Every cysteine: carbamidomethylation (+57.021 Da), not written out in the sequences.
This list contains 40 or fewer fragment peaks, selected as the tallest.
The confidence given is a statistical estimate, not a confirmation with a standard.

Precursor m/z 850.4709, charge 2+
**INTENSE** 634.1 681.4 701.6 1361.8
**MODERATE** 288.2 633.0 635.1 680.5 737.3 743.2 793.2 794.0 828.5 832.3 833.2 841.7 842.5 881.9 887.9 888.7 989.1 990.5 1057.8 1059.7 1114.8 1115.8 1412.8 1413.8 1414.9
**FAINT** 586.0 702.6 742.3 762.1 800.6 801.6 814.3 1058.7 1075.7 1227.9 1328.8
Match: DKNDIGTKIQALDIR - 90%
Theoretical neutral mass: 1698.9264 Da
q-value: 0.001
Protein match: acetylglutamate kinase (CHLRE_01g015000v5, A8HPI1)
Residues the ladder does not order: K2-D4, T7-K8, I9-D13, I14-R15
Fragment annotation: y2 = 288.2, y7 = 828.5, y9 = 1057.8, y10 = 1114.8, y11 = 1227.9, y14²⁺ = 793.2, b13 = 1412.8, precursor-H2O²⁺ = 841.7, y9+i = 1058.7, y10+i = 1115.8, b13+i = 1413.8

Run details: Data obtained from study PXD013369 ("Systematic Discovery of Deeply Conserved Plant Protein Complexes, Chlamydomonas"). The origin of the sample is Chlamydomonas reinhardtii. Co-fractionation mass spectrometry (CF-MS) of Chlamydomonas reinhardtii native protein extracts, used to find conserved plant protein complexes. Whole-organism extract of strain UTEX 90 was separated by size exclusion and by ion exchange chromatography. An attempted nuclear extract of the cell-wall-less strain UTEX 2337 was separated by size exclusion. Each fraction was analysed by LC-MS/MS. Sample details: run type: fraction series; strain: UTEX 2337 (cell wall-less); material: whole cells; extract: nuclear extract (CelLytic PN kit); method: size exclusion fractionation (BioSep-SEC-s4000), Orbitrap Fusion; fraction: 27. Digest: trypsin. Fragment tolerance: 0.5 m/z.